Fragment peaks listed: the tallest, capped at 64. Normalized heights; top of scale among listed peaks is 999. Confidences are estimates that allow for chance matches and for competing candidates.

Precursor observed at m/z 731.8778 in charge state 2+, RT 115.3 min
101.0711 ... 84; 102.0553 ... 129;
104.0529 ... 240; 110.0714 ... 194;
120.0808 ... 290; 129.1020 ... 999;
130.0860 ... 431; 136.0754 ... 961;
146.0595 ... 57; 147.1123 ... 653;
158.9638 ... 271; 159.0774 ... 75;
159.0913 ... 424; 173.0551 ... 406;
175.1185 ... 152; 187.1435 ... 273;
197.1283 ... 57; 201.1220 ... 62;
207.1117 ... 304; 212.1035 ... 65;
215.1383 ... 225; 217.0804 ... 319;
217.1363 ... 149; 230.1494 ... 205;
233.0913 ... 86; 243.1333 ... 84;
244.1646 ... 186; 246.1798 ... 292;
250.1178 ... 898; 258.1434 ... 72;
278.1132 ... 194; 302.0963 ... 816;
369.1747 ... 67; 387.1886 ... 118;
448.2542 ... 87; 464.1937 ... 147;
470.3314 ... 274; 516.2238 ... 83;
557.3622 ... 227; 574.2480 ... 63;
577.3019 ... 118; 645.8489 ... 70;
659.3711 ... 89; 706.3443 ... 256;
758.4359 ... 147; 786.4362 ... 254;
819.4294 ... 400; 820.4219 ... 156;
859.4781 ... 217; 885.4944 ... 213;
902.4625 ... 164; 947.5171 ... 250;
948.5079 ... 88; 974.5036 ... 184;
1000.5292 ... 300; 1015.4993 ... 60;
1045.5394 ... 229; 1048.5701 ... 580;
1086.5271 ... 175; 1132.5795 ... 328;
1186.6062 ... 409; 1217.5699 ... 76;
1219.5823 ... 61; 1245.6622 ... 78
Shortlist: {"GDEITKLEEAMVK": 0.99}
Theoretical neutral mass: 1461.7385 Da
Error: +1.7 ppm
Matched intensity: 39%
Backbone bonds with an ion: 11 of 12
Protein match: Eukaryotic translation initiation factor 3 subunit C (NIP1, P32497)
Order taken from the database: G1-D2
Interpreted peaks:
102.0553 immonium E
104.0529 immonium M
129.1020 y1-H2O
130.0860 y1-NH3
147.1123 y1
173.0551 b2
246.1798 y2
302.0963 b3
448.2542 y4
516.2238 b5
577.3019 y5
645.8489 y11 2+
706.3443 y6
819.4294 y7
947.5171 y8
1015.4993 b9
1048.5701 y9
1086.5271 b10
1217.5699 b11

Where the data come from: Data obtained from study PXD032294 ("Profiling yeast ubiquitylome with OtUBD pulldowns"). Species of origin: Saccharomyces cerevisiae. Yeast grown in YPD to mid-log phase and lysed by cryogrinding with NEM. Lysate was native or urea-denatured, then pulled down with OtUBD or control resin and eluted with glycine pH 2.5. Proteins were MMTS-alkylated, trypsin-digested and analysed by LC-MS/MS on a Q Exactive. Recorded for this sample: material: whole cell lysate, affinity pulldown eluate; medium: YPD; time: mid-exponential phase. Digestion enzyme: trypsin. MS used: Q Exactive.